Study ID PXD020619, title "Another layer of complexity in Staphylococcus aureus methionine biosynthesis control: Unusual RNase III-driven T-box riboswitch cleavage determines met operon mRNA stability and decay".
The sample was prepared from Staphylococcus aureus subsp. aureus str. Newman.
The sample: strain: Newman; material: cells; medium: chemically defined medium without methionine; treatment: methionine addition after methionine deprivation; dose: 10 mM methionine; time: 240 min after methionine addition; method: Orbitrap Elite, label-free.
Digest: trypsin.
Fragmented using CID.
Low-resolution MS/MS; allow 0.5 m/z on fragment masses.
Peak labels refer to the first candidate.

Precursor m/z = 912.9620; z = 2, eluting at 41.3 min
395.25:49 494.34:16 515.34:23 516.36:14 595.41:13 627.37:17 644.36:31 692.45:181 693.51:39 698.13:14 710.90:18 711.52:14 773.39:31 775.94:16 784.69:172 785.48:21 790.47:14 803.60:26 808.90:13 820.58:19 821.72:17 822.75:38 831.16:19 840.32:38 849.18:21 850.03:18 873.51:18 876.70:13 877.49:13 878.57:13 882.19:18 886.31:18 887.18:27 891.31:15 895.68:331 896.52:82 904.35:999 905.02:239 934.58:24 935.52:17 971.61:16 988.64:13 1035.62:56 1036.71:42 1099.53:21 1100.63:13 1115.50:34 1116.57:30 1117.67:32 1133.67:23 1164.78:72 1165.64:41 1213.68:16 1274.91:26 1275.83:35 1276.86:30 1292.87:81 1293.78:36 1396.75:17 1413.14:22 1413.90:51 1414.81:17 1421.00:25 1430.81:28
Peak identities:
904.35,precursor-H2O++
692.45,y6
784.69,y13++
1292.87,y11
1164.78,y10
1035.62,y9
1413.90,b12-NH3
395.25,y3
1036.71,y9 iso1
1165.64,y10 iso1
693.51,y6 iso1
1293.78,y11 iso1
1275.83,y11-NH3
1115.50,b9-H2O
773.39,b6-NH3
644.36,b5-NH3
1276.86,y11-NH3 iso1
1430.81,b12
1274.91,y11-H2O
803.60,y7-NH3
1421.00,y12
934.58,y8
1133.67,b9
515.34,b4-H2O
849.18,y14++
1414.81,b12-NH3 iso1
935.52,y8 iso1
Shortlist:
* QEFKQETNQPTVTFK [99%]
Modified residues: none | Formula: C81H125N21O27 | Error: +2.2 ppm | Bonds covered: 9 of 14 | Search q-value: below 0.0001 | Protein match: Multifunctional fusion protein (secDF, A0A0H3K8W4) | Organism: Staphylococcus aureus | Order taken from the database: N8-Q9, P10-V12, T13-K15